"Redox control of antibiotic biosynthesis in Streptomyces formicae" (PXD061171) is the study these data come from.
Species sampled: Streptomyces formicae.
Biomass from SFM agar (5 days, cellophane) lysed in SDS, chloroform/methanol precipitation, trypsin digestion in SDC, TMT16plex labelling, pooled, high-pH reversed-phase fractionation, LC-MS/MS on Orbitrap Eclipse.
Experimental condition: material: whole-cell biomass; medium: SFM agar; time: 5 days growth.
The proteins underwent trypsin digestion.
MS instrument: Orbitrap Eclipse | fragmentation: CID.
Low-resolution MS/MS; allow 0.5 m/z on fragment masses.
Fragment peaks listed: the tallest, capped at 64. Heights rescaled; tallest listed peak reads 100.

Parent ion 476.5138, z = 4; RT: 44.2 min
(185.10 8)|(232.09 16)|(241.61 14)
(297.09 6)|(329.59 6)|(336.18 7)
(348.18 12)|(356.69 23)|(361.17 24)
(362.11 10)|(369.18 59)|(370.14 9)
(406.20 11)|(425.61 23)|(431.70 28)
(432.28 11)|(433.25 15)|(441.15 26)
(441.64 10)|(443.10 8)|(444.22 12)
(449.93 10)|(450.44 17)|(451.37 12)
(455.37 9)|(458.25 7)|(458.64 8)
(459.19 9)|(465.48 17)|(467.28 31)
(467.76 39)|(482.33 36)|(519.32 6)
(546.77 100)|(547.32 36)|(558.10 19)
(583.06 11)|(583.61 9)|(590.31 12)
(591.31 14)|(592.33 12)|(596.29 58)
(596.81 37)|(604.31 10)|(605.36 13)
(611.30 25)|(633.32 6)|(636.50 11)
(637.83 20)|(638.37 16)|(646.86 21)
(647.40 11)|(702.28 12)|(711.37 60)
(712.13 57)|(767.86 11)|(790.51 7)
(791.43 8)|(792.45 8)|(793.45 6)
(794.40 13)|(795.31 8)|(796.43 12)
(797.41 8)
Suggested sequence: (+304.21)-RNTSVTEVTELHGR, secure, 99%
PTMs: a TMTpro tag on the N-terminus
Elemental formula: C73[13C]7H136N24[15N]2O27
Calculated monoisotopic mass: 1902.0244 Da
Precursor error: +0.9 ppm
Cleavages seen: 7 of 13
Species: Streptomyces formicae
Fragment ions: y_2 +GR 232.09, y_3 +H 369.18, y_3²⁺ 185.10, y_4 +L 482.33, y_4²⁺ 241.61, y_5 +E 611.30, y_6²⁺ +T 356.69, y_7²⁺ +V 406.20, b_5²⁺ 431.70, b_7²⁺ +TE 546.77, b_8²⁺ +V 596.29, b_9²⁺ +T 646.86, b_10²⁺ +E 711.37, b_11²⁺ +L 767.86, y_7-NH3 794.40, a_1 433.25, y_3 M+1 370.14, y_7-NH3 M+1 795.31